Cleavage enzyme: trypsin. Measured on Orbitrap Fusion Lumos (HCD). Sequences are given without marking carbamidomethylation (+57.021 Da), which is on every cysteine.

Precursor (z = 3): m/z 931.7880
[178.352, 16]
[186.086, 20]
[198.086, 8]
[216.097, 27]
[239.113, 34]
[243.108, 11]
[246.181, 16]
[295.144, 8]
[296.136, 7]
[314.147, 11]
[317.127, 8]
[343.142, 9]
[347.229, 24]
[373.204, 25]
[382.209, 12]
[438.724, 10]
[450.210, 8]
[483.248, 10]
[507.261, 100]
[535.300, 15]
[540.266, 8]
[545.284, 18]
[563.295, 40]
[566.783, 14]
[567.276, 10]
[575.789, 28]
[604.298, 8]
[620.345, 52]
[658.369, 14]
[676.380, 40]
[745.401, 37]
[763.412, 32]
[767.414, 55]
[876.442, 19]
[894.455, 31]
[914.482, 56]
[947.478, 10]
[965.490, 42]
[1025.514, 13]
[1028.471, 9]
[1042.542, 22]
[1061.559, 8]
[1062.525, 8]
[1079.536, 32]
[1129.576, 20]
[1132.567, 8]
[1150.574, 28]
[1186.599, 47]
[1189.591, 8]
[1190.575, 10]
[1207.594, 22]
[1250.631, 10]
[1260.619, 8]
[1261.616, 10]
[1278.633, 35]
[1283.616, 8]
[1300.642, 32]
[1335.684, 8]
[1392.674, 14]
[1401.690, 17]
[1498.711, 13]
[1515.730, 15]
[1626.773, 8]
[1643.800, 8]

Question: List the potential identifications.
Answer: HTGPGILSMANAGANTNGSQFFICTVK [99%]

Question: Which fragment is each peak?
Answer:
y4 507.261
y7 914.482
y6 767.414
y5 620.345
y10 1186.599
b10 965.490
b6 563.295
b7 676.380
b8-H2O 745.401
b14 1278.633
b2 239.113
y11 1300.642
b11 1079.536
b8 763.412
b9 894.455
b12^2+ 575.789
b12 1150.574
NT internal 216.097
b8-H2O^2+ 373.204
y3 347.229
b13 1207.594
y8 1042.542
y9 1129.576
AN internal 186.086
b9-H2O 876.442
b6-H2O 545.284
y12 1401.690
y2 246.181
y13 1515.730
a6 535.300
b12-H2O^2+ 566.783
b7-H2O 658.369
b15 1392.674
y8-NH3 1025.514
y13-NH3 1498.711
b8^2+ 382.209
ANAG internal 314.147
NAG internal 243.108
b14-H2O isotope 1261.616
b9-H2O^2+ 438.724
b10^2+ 483.248
b10-H2O 947.478
b13-NH3 1190.575
a14 1250.631
b12-NH3^2+ 567.276
FF internal 295.144
b12-H2O 1132.567
y15-NH3 1626.773
NT-H2O internal 198.086
y15 1643.800
y11-NH3 1283.616
MAN internal 317.127
b13^2+ 604.298
b5 450.210
b14-H2O 1260.619
b11^2+ 540.266
b13-H2O 1189.591
b3 296.136

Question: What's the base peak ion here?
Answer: The ion y4 gives the peak at m/z 507.261; it corresponds to the last 4 residues (CTVK), charge 1+.

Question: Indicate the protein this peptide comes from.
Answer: Peptidyl-prolyl cis-trans isomerase CYP19-2 (CYP19-2, Q9SKQ0), residues 100 to 126 (shared; other genes: 2).

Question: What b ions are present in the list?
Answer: b2, b3, b5, b6, b7, b8, b9, b10, b11, b12, b13, b14 and b15.

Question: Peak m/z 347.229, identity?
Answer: m/z 347.229 is y3: the last 3 residues (TVK), charge 1+.